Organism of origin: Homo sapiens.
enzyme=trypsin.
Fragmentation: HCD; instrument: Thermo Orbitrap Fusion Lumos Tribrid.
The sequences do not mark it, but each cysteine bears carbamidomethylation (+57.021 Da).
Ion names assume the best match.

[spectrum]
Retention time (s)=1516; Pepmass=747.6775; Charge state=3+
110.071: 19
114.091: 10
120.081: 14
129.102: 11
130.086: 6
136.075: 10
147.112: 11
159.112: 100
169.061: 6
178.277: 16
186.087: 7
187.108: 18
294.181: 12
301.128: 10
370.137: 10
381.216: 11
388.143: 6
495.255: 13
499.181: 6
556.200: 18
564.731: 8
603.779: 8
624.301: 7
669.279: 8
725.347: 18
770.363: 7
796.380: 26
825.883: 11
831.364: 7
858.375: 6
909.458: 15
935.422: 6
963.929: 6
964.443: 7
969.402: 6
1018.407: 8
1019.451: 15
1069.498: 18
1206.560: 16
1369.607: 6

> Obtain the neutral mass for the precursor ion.
From (m/z − 1.00728) × 3 we get 2240.011 Da.

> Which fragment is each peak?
[(110.071, "Imm-H"), (120.081, "Imm-F"), (129.102, "y1-H2O"), (130.086, "y1-NH3"), (136.075, "Imm-Y"), (147.112, "y1"), (159.112, "a2"), (186.087, "internal QG"), (187.108, "b2"), (294.181, "y2"), (301.128, "internal YH"), (381.216, "y3"), (388.143, "internal QGSD"), (495.255, "y4"), (603.779, "y10++"), (624.301, "y5"), (725.347, "y6"), (770.363, "y13++"), (796.380, "y7"), (825.883, "y14-NH3++"), (909.458, "y8"), (935.422, "y16++"), (963.929, "y17++"), (1019.451, "y18-NH3++"), (1069.498, "y9"), (1206.560, "y10"), (1369.607, "y11")]

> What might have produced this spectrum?
SVQGSDQGLYHCIATENSFK 99%

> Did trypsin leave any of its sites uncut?
No, none.

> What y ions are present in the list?
y1, y2, y3, y4, y5, y6, y7, y8, y9, y10, y11, y13, y16 and y17.

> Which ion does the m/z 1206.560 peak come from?
At m/z 1206.560: y10, corresponding to the last 10 residues (HCIATENSFK), charge 1+.

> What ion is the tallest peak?
Identity of m/z 159.112: a2 - the first 2 residues (SV), charge 1+, minus CO.